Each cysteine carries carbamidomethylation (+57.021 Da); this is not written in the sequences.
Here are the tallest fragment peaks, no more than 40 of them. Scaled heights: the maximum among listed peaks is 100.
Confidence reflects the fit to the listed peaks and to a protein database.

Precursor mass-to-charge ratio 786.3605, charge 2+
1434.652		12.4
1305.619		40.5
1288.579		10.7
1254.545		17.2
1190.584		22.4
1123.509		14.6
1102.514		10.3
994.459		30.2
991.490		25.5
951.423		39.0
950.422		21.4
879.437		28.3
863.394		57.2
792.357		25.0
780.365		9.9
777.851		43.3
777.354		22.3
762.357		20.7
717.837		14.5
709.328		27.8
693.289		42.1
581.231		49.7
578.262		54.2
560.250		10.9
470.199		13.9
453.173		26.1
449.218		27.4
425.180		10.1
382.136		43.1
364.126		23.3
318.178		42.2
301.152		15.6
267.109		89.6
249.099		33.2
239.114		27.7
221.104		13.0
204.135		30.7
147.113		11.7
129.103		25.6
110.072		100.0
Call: HEDAQKAVDEMNGK (99%)
PTMs: none
Calculated mass: 1570.7046 Da
Mass error: +1.2 ppm
Share of listed intensity explained: 93%
Bonds covered: 13 of 13
Order taken from the database: none
Peak labels: 147.113 (y1), 204.135 (y2), 318.178 (y3), 449.218 (y4), 578.262 (y5), 693.289 (y6), 792.357 (y7), 863.394 (y8), 991.490 (y9), 1190.584 (y11), 1305.619 (y12), 1434.652 (y13), 717.837 (y13++), 267.109 (b2), 382.136 (b3), 453.173 (b4), 581.231 (b5), 709.328 (b6), 780.365 (b7), 879.437 (b8), 994.459 (b9), 1123.509 (b10), 1254.545 (b11), 129.103 (y1-H2O), 301.152 (y3-NH3), 560.250 (y5-H2O), 1102.514 (y10-NH3), 1288.579 (y12-NH3), 249.099 (b2-H2O), 364.126 (b3-H2O), 762.357 (b7-H2O), 239.114 (a2), 425.180 (a4), 777.354 (p-H2O++), 777.851 (p-NH3++), 110.072 (Imm-H)

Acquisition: The sample derives from Homo sapiens. Recorded for this sample: material: cell line; strain: PEO1. The digestion used trypsin. Precursor fragmentation: HCD.